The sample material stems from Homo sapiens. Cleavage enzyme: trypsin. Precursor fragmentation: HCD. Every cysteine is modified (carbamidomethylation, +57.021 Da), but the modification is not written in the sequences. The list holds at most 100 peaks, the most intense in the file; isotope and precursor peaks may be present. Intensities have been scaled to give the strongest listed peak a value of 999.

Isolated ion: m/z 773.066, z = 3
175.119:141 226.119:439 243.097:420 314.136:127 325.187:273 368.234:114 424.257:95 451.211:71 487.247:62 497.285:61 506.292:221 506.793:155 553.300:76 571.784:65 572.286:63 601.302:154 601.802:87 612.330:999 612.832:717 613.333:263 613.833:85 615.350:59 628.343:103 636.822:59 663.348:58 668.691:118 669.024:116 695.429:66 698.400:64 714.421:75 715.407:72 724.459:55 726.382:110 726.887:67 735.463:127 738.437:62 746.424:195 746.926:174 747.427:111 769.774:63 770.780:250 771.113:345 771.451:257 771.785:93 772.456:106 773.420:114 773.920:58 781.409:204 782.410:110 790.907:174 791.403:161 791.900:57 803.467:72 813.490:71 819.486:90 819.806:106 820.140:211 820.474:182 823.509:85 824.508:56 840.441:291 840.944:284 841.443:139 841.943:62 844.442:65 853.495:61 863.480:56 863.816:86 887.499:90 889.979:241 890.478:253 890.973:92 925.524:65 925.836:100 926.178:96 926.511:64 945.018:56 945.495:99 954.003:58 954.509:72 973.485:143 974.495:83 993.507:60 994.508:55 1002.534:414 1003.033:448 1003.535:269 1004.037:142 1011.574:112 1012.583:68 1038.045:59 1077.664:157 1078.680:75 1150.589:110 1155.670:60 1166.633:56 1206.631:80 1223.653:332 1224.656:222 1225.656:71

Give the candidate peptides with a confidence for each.
[+42.0106]-AEAPQVVEIDPDFEPLPRPR [99%]

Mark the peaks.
[(612.330, "y10++"), (612.832, "y10++ isotope"), (1003.033, "y17++ isotope"), (226.119, "internal-PQ"), (243.097, "b2+"), (1002.534, "y17++"), (1223.653, "y10+"), (840.441, "y14++"), (840.944, "y14++ isotope"), (325.187, "internal-PQV"), (1003.535, "y17++ 2nd isotope"), (613.333, "y10++ 2nd isotope"), (890.478, "y15++ isotope"), (889.979, "y15++"), (1224.656, "y10+ isotope"), (506.292, "y8++"), (790.907, "y13++"), (791.403, "y13++ isotope"), (506.793, "y8++ isotope"), (1004.037, "y17++ 3rd isotope"), (175.119, "y1+"), (841.443, "y14++ 2nd isotope"), (735.463, "y6+"), (314.136, "b3+"), (668.691, "y17+++"), (669.024, "y17+++ isotope"), (368.234, "y6++"), (1011.574, "y8+"), (726.382, "y12++"), (945.495, "y16-NH3++"), (424.257, "internal-PQVV"), (890.973, "y15++ 2nd isotope"), (613.833, "y10++ 3rd isotope"), (1206.631, "y10-NH3+"), (553.300, "internal-PQVVE"), (954.509, "y16++ isotope"), (1225.656, "y10+ 2nd isotope"), (1012.583, "y8+ isotope"), (726.887, "y12++ isotope"), (841.943, "y14++ 3rd isotope"), (497.285, "y8-H2O++"), (1038.045, "y18++"), (954.003, "y16++"), (791.900, "y13++ 2nd isotope")]